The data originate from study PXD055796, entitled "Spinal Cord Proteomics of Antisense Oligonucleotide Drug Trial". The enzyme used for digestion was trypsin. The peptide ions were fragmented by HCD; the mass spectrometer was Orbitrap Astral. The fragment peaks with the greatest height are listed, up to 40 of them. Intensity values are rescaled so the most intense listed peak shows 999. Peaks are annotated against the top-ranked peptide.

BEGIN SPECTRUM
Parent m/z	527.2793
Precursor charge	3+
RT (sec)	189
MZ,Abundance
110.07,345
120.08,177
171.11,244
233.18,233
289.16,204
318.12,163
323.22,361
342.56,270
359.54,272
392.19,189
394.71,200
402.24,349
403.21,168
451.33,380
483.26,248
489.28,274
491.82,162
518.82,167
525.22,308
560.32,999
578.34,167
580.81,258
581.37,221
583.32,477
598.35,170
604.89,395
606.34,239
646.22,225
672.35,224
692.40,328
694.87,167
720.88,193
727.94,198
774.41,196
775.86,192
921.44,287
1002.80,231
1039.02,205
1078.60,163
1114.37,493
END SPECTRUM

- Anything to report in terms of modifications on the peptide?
  Yes, record a TMTpro tag on the N-terminus.

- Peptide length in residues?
  The peptide is 12 residues long.

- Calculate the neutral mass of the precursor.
  Mass (neutral) 1578.816 Da, computed as (m/z − 1.00728) × 3.

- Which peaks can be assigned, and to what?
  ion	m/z
y5	560.32
b6	921.44
y4	489.28
b3	606.34
y2	289.16
y7	774.41
a3	578.34

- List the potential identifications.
  [TMTpro]-ETAEADVASLNR
Reliability: 0.99
Alternatives: n/a

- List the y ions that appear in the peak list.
  y2, y4, y5 and y7.

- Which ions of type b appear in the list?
  b3 and b6.